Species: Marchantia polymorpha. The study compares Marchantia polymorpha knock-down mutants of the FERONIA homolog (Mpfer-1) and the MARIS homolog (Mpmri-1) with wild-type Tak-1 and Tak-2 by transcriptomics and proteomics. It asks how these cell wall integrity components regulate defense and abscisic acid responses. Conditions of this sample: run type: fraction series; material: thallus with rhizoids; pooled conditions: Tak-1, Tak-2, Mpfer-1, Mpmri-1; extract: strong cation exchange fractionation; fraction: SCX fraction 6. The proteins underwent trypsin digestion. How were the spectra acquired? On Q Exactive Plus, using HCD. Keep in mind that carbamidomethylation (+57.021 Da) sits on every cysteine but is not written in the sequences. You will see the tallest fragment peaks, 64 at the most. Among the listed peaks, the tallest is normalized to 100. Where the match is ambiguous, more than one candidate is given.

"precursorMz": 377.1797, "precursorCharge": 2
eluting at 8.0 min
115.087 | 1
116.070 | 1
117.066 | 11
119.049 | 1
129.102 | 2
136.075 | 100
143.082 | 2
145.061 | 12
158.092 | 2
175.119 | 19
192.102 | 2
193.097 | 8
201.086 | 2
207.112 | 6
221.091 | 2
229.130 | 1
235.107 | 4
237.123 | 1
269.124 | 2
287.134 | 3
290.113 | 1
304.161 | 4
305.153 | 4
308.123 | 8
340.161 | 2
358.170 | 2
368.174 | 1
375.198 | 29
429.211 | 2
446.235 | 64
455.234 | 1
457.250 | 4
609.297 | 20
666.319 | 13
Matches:
  SGYAAER (prob. 99%)
Elemental formula: C31H48N10O12 | Monoisotopic mass: 752.3453 Da | Precursor mass error: -0.6 ppm | Cleavages seen: 6 of 6 | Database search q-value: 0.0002 | Observed mass: 752.345 Da
Fragment matches:
115.09,int AA-CO
117.07,a2
136.08,imm Y
143.08,int AA
145.06,b2
158.09,y1-NH3
175.12,y1
193.10,int GY-CO
201.09,int AE
207.11,int YA-CO
221.09,int GY
235.11,int YA
287.13,y2-NH3
290.11,b3-H2O
304.16,y2
305.15,y5^2+
308.12,b3
358.17,y3-NH3
368.17,prec-H2O^2+
375.20,y3
429.21,y4-NH3
446.24,y4
609.30,y5
666.32,y6